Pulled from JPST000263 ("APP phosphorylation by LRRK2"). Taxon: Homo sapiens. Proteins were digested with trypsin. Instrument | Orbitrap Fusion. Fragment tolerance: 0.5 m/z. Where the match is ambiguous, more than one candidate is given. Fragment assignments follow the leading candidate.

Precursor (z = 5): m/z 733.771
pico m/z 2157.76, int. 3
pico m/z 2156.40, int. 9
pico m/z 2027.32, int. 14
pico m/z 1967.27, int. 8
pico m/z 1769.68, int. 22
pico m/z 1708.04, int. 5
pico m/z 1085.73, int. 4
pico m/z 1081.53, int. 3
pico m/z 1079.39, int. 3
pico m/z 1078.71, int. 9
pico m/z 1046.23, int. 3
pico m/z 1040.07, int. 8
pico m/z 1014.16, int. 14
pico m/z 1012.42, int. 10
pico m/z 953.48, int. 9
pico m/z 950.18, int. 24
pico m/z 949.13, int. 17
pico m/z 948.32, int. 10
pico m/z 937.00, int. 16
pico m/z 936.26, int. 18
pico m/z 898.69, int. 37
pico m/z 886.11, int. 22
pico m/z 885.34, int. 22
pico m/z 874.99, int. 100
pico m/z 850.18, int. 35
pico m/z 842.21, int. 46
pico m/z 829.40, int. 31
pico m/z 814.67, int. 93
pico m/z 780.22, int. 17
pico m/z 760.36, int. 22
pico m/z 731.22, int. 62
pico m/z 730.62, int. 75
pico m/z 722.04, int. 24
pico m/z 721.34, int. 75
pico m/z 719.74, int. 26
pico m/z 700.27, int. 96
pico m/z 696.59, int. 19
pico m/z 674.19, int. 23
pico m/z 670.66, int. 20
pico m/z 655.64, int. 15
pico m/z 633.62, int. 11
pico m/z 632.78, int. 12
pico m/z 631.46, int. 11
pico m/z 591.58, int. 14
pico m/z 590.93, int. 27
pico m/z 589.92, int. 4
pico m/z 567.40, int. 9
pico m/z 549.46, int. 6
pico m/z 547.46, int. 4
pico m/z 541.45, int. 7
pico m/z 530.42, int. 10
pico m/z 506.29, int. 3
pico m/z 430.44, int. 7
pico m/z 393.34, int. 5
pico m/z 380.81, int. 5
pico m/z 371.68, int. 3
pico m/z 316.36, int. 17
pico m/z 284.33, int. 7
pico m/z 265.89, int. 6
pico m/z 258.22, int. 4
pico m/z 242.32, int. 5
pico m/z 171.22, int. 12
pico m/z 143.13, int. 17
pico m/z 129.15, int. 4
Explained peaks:
y3	393.34
y4	530.42
y4²⁺	265.89
y5	631.46
y5²⁺	316.36
y6	760.36
y6²⁺	380.81
y7²⁺	430.44
y13²⁺	814.67
y14²⁺	850.18
y15	1769.68
y15²⁺	885.34
y16²⁺	950.18
y17²⁺	1014.16
y18²⁺	1078.71
y18³⁺	719.74
y21³⁺	829.40
b2	171.22
b3	284.33
b5	549.46
b6	696.59
b8	953.48
b9	1081.53
b9²⁺	541.45
b11²⁺	655.64
b15³⁺	589.92
b16³⁺	632.78
b23³⁺	898.69
b26³⁺	1012.42
b27³⁺	1046.23
y20-H2O³⁺	780.22
y27-H2O³⁺	1079.39
b15-H2O²⁺	874.99
a2	143.13
b10²⁺ or y15³⁺	590.93
parent-H2O⁵⁺	730.62
Top hit: AVIQHFQEKVESLEQEAANERQQLVETHM(ox)AR (confident)
Intensity explained: 58%
Bonds covered: 20 of 30
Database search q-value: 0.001
Protein: Amyloid-beta precursor protein (APP, P05067)
Protein positions: 430-460
Species: Homo sapiens